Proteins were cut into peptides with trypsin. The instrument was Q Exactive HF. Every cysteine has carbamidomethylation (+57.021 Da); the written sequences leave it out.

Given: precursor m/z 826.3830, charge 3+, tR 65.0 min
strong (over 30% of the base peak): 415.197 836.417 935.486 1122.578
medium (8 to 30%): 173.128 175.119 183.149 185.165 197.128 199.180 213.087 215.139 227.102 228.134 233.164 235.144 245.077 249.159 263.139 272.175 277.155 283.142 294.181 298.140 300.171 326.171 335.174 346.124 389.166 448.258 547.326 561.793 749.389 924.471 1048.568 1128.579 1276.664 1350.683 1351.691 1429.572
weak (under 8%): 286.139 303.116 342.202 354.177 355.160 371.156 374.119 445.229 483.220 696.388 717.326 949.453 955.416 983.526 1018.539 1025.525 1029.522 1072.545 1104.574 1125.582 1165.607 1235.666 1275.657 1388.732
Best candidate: no peptide assigned